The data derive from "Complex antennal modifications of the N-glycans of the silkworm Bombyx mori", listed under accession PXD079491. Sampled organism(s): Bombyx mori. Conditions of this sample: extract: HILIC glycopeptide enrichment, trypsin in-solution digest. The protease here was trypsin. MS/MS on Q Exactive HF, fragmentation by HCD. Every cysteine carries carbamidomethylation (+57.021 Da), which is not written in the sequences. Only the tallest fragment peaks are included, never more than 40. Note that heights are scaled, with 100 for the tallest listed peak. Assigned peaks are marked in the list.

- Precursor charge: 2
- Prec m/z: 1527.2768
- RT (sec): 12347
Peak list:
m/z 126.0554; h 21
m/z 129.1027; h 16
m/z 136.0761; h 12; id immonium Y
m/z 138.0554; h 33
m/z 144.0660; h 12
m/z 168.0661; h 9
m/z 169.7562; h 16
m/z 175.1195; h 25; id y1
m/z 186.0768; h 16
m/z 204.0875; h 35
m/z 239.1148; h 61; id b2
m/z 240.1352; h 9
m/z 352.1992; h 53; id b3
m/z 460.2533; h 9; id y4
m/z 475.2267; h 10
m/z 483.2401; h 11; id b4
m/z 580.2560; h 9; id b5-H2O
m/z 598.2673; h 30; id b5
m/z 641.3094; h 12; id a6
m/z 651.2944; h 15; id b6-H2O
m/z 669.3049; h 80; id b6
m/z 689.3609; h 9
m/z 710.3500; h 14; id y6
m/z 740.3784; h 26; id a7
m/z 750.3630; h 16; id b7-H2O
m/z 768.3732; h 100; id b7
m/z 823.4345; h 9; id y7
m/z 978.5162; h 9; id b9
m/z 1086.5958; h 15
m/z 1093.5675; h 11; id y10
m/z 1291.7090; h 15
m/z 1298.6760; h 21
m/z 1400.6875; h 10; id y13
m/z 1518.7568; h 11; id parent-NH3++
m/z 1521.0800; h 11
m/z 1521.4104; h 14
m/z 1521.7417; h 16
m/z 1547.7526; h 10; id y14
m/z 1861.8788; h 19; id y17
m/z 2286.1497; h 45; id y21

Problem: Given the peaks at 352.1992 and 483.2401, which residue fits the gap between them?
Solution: The residue mass of methionine (M) is 131.0405, which matches the gap of 131.0409.

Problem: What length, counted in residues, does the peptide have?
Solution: Length: 28 residues.

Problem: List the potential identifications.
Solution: THLMDAVPLTLGQEFSGYAAQLSYGVER (confidence 99%)

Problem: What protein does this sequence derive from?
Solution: fumarate hydratase (A0A8R2M2S2), residues 224 to 251; number of other genes with the same peptide: 2.

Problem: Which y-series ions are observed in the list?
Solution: y1, y4, y6, y7, y10, y13, y14, y17 and y21.

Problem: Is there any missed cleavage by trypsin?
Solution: No site was missed.

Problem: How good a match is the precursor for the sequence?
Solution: The error is +14.0 ppm, given a calculated m/z of 1527.2555.